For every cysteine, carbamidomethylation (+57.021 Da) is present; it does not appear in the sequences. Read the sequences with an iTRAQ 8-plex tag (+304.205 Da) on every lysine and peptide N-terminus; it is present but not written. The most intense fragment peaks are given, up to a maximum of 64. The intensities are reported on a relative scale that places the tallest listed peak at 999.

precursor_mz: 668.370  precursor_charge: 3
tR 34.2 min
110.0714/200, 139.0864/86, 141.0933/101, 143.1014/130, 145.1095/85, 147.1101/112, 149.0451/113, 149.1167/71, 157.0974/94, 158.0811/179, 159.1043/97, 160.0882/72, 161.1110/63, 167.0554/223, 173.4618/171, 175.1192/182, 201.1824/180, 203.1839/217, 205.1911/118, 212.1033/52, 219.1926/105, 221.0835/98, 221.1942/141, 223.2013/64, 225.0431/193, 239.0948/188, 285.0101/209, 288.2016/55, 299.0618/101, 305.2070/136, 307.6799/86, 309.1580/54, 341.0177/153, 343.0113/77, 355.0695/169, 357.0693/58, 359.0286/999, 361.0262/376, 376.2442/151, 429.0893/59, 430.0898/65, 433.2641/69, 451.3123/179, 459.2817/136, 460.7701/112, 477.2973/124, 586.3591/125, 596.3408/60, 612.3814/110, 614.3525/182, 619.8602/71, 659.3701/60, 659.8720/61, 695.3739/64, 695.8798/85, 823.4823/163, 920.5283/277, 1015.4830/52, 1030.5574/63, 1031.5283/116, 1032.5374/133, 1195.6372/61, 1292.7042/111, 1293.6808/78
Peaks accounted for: 110.0714 (immonium H) | 175.1192 (y1) | 307.6799 (b3^2) | 376.2442 (b1) | 459.2817 (b2-H2O) | 460.7701 (y8^2) | 477.2973 (b2) | 586.3591 (a3) | 596.3408 (b3-H2O) | 612.3814 (y5) | 614.3525 (b3) | 695.3739 (y13^2) | 695.8798 (y13^2 isotope) | 823.4823 (y7) | 920.5283 (y8) | 1195.6372 (y11) | 1292.7042 (y12)
Candidate peptides:
1. ATHPPSSTPPNPLLNR: almost certain
Modifications: only the fixed ones | Calculated monoisotopic mass: 2002.0903 Da | Share of listed intensity explained: 26% | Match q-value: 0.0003 | Neutral mass: 2002.088 Da | Residues whose order the peaks leave open: S6-T8, P10-N11, P12-N15

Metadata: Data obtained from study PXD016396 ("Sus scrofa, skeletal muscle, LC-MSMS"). The sample originates from Sus scrofa domesticus. Recorded for this sample: run type: fraction series; strain: Duroc x Landrace x Large White crossbred; material: longissimus dorsi skeletal muscle; multiplexed diets: control (1.31% lysine), lysine deficiency (0.83% lysine), lysine rescue, pooled reference; fraction: 8. Peptides were generated by digestion with trypsin. Mass spectrometer Orbitrap Fusion, fragmentation HCD.